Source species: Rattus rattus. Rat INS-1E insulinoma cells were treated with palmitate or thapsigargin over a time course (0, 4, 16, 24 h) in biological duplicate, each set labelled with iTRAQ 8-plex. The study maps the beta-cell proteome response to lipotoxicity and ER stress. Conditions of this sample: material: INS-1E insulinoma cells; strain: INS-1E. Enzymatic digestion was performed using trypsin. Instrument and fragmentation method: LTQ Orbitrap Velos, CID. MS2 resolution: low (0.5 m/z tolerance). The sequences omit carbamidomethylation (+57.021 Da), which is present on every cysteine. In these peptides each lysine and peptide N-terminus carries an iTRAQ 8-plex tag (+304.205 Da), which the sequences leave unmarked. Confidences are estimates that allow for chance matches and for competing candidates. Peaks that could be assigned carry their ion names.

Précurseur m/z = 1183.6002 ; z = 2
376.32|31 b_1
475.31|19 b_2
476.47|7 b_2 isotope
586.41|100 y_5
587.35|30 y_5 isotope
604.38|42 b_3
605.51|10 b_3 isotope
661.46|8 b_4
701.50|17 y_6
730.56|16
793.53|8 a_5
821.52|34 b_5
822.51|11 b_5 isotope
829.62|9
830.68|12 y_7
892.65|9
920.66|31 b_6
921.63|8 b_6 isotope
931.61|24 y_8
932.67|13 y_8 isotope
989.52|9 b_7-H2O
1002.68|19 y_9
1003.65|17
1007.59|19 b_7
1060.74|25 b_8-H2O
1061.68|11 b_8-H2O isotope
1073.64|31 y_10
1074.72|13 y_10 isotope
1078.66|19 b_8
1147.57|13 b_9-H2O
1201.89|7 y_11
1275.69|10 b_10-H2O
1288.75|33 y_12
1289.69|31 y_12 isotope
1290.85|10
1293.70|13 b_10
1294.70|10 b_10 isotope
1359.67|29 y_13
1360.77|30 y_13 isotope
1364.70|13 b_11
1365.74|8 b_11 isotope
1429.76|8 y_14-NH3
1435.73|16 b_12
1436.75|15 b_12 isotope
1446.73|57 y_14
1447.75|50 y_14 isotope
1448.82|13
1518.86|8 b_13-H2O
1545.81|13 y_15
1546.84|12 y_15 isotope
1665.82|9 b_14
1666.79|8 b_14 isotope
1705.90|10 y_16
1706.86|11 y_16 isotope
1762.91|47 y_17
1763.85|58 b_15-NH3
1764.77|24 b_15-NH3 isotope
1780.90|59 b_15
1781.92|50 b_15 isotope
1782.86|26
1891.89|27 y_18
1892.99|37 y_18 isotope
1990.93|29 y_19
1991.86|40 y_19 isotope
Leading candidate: AVEGCVSASQAATEDGQLLR
Reliability: confident
Modifications: only the fixed ones
Elemental formula: C90[13C]7H164N29[15N]O36S
Cleavages seen: 15 of 19
Measured neutral mass: 2365.186 Da
Order not fixed by the main ion series: G16-R20